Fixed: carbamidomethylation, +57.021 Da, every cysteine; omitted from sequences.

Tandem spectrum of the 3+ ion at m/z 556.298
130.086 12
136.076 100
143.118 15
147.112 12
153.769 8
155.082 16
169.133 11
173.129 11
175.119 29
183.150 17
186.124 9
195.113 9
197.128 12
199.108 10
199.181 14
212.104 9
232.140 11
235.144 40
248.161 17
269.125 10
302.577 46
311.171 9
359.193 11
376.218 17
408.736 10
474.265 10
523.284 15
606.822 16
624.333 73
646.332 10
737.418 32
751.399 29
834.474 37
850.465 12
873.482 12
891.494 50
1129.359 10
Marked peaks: [(147.11, "y1"), (248.16, "y2"), (376.22, "y3"), (523.28, "y4"), (624.33, "y5"), (737.42, "y6"), (834.47, "y7"), (891.49, "y8"), (130.09, "y1-NH3"), (359.19, "y3-NH3"), (408.74, "y7-H2O^2+"), (873.48, "y8-H2O"), (235.14, "a2"), (155.08, "internal-GP"), (136.08, "immonium Y")]
Proposed sequence: VYQGQTVGPLTFQTK
Confidence: confident
Not ruled out: none in contention
Mods: none
Molecular formula: C76H119N19O23
Calculated mass: 1665.8726 Da
Intensity explained: 59%
Cleavages seen: 8 of 14
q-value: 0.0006
Species: Cajanus cajan
Order taken from the database: V1-V7

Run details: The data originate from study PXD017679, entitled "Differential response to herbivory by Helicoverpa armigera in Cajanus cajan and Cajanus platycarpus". Taxonomy: Cajanus cajan. Sample conditions: material: leaf. The proteins underwent trypsin digestion. Instrument for these spectra: Q Exactive HF.